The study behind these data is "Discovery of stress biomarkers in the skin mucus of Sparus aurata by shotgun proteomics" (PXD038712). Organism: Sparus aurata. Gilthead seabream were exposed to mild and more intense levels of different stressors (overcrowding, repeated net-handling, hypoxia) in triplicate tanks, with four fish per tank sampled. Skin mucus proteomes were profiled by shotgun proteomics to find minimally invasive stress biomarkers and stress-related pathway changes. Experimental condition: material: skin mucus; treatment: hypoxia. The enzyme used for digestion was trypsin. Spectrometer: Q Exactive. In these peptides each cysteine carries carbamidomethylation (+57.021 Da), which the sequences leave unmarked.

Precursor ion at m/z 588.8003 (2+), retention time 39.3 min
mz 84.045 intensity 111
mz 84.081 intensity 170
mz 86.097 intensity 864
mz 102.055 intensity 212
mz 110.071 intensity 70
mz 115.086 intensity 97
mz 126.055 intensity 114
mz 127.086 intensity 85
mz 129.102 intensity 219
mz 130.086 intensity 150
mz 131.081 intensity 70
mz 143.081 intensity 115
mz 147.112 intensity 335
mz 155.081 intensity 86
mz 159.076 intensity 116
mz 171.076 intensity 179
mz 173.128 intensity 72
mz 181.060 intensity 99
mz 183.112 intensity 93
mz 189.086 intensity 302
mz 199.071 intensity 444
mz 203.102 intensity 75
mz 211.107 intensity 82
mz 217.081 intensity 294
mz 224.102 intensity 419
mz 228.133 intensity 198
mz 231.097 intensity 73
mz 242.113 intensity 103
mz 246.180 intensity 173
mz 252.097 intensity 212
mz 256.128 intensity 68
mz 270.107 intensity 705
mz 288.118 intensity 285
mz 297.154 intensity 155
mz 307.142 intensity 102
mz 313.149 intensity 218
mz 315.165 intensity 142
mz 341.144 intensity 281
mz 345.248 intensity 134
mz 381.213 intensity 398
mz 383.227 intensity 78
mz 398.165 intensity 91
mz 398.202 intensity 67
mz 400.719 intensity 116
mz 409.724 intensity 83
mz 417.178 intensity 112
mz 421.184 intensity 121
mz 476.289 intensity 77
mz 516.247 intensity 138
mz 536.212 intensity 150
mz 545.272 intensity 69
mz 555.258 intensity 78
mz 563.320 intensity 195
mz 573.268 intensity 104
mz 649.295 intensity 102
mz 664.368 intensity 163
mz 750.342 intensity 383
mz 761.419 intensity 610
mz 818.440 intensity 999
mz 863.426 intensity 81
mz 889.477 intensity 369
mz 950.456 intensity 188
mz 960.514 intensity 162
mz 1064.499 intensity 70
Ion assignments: y1 +K (147.112), y2 +V (246.180), y3 +V (345.248), y4 +M (476.289), y5 +S (563.320), y6 +T (664.368), y7 +P (761.419), y7^2 (381.213), y8 +G (818.440), y8^2 (409.724), y9 +A (889.477), y10 +A (960.514), b2 +ES (217.081), b3 +A (288.118), y1-18 (129.102), y1-17 (130.086), y8-18^2 (400.719), b2-18 (199.071), b3-18 (270.107), b4-18 (341.144), b5-18 (398.165), a1 (102.055), a2 (189.086), int. AA-28 (115.086), int. GP-28 (127.086), int. SA-28 (131.081), int. AA (143.081), int. GP (155.081), int. SA (159.076), int. GPT (256.128), int. AAGP (297.154), int. PTSM (417.178), int. PTSMV (516.247), E-18 immonium (84.045), K-17 immonium (84.081)
Candidate: ESAAGPTSMVVK, high
Modifications: none | Chemical formula: C49H85N13O18S | Theoretical neutral mass: 1175.5856 Da | Bond coverage: 10 of 11 | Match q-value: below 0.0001 | Taxon: Sparus aurata | Measured neutral mass: 1175.586 Da | Order not shown by the fragments: E1-S2